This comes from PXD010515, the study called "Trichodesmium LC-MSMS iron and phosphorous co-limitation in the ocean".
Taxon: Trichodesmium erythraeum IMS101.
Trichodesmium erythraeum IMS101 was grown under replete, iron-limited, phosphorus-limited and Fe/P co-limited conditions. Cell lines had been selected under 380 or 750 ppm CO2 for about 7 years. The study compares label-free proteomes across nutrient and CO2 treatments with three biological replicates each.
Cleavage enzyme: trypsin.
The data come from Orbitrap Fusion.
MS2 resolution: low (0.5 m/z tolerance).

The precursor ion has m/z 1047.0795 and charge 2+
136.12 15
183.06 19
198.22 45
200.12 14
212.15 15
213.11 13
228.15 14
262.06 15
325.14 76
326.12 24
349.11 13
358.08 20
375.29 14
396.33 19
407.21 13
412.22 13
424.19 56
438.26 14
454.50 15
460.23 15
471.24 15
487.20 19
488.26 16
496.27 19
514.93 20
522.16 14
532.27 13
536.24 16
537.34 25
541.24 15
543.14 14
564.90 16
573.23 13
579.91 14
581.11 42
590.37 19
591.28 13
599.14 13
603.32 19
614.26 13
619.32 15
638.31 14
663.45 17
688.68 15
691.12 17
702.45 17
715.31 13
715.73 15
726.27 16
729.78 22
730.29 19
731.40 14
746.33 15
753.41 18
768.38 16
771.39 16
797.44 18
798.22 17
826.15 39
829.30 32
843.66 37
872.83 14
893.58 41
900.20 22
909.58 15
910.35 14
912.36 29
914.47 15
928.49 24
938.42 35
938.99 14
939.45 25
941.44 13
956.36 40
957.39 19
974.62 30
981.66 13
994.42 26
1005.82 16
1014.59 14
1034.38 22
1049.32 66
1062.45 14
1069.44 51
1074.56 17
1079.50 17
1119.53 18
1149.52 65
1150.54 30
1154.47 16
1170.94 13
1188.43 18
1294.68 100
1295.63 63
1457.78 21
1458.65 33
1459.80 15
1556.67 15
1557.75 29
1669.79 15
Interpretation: PNIVLVYPQIPQNTGNVAR
Probability: 0.99
PTMs: none; Error: +0.7 ppm; Share of listed intensity explained: 27%; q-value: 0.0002; Protein match: Putative tRNA (cytidine(34)-2'-O)-methyltransferase (Tery_0238, Q119U9); Protein positions: 2-20; Precursor neutral mass: 2092.144 Da
Peak identities: y9 at 956.36 | y10 at 1069.44 | y12 at 1294.68 | y13 at 1457.78 | y14 at 1556.67 | y15 at 1669.79 | y17++ at 941.44 | b2 at 212.15 | b3 at 325.14 | b4 at 424.19 | b5 at 537.34 | y2-H2O at 228.15 | b4-NH3 at 407.21 | b6-NH3 at 619.32 | b10-H2O at 1119.53 | a7 at 771.39 | imm(Y) at 136.12 | y9 M+1 at 957.39 | y12 M+1 at 1295.63